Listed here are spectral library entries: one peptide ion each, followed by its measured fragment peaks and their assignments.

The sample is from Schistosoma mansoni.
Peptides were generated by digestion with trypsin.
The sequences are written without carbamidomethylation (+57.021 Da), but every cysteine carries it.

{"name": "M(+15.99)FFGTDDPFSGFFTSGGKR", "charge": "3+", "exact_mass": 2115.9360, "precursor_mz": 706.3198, "mzs": [147.11,175.12,185.09,187.14,203.10,203.12,217.08,217.13,231.11,233.16,267.12,295.11,301.19,397.01,417.26,423.20,442.18,504.29,532.27,536.20,579.32,605.34,745.35,749.32,752.40,766.30,830.30,844.42,899.47,956.49,991.49,1043.53,1133.63,1190.60,1202.49,1264.67,1287.65,1428.66,1587.81,1588.02], "intensities": [7,17,8,15,8,25,7,14,9,7,52,17,26,10,7,9,16,20,12,9,15,38,9,28,57,14,21,17,11,59,11,100,10,33,9,9,57,21,7,20], "ann": ["","y1","","","","","","","b2-CH4SO","","a2","b2","","","y4","","b3","y5","","","","y6","","","y7","b7-CH4SO","b7","","y8","y9","","y10","","y11","","","y12","","",""]}
Chance of being right: 99%

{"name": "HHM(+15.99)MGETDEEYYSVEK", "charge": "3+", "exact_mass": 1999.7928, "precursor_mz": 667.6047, "mzs": [147.11,187.07,199.58,217.08,240.13,245.08,247.13,258.10,258.14,259.09,275.13,276.15,285.01,340.15,355.07,359.03,375.22,396.15,422.16,429.09,455.23,462.26,481.16,553.20,568.31,610.22,625.32,675.27,739.26,788.38,807.29,891.33,917.43,955.34,984.48,1028.46,1046.46,1161.49,1213.42,1604.60], "intensities": [27,15,9,17,9,18,8,19,40,14,58,31,10,27,17,90,21,13,22,9,14,62,13,21,9,18,92,19,44,100,10,9,47,26,10,11,26,16,9,8], "ann": ["y1","internal GE","","internal TD","","internal DE","a2","","y2-H2O","internal EE","b2","y2","","","","","y3","","b3","","","y4","","b4","","b5","y5","b6-CH4SO","b6","y6","","","y7","b8","","y8-H2O","y8","y9","b10",""]}
Chance of being right: 90%
Lower-ranked matches: HHMM(+15.99)GETDEEYYSVEK (confidence 5%)

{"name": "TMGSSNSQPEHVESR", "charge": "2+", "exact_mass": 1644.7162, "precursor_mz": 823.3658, "mzs": [137.56,157.10,175.12,199.97,202.08,205.10,214.08,233.10,262.15,285.09,290.12,313.11,366.18,391.19,400.14,403.56,433.16,490.26,592.28,610.29,627.32,647.25,665.88,740.26,742.21,833.75,836.39,837.28,852.96,853.42,909.55,964.45,978.56,981.47,1068.51,1182.54,1269.58,1413.63,1538.85], "intensities": [1,17,6,4,2,14,1,3,14,1,2,1,1,9,1,1,2,8,2,1,16,2,2,2,2,2,2,2,2,100,2,4,2,11,18,12,8,19,2], "ann": ["","","y1","","internal SN","a2","","b2","y2","","b3","","internal EHV","y3","","","","y4","","y5-NH3","y5","b7-H2O","","","","","y7-NH3","","","y7","","y8-NH3","","y8","y9","y10","y11","y13",""]}
Chance of being right: 99%

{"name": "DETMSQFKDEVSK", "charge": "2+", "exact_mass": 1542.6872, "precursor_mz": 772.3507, "mzs": [129.10,130.09,147.11,157.10,181.06,205.10,216.10,216.13,217.08,234.15,245.08,285.13,300.12,328.11,333.21,346.12,444.24,459.15,462.26,577.28,619.31,650.32,705.38,735.33,834.40,852.45,944.51,963.48,980.51,1067.54,1072.52,1082.45,1187.64,1198.58,1211.49,1258.67,1299.62,1310.54,1543.70,1573.50], "intensities": [37,18,25,13,10,12,8,15,38,63,72,11,8,45,12,66,11,14,14,24,10,10,23,11,19,58,9,14,18,100,44,13,11,46,29,18,14,7,19,29], "ann": ["y1-H2O","y1-NH3","y1","","","","internal SQ","y2-H2O","a2","y2","b2","","","b3-H2O","y3","b3","y4-H2O","b4-H2O","y4","y5","","y11^2+","y6","","","y7","","y8-NH3","y8","y9","","b9","","y10","b10","","y11","","precursor",""]}
Chance of being right: 99%

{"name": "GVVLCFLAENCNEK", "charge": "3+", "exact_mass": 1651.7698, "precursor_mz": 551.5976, "mzs": [120.08,129.10,130.09,133.04,136.08,147.11,157.10,175.12,185.16,195.08,201.12,213.09,231.10,241.08,256.17,274.12,280.11,292.13,298.10,308.11,317.18,361.20,369.18,373.19,390.20,397.17,398.75,421.19,474.28,575.33,664.27,688.41,778.42,793.32,844.50,864.35,877.49,902.53,977.43,1595.02], "intensities": [41,84,8,13,9,8,15,17,10,7,8,7,13,16,9,9,9,11,7,6,10,10,25,10,8,8,9,10,16,63,22,100,8,21,64,46,7,7,15,18], "ann": ["immonium F","a2","y1-NH3","immonium C(cam)","","y1","b2","","","","","","","","b3","","","","","","","","","internal VLC","y3","","","internal LCF","","","y5","","","y6","","y7","","","y8",""]}
Chance of being right: 99%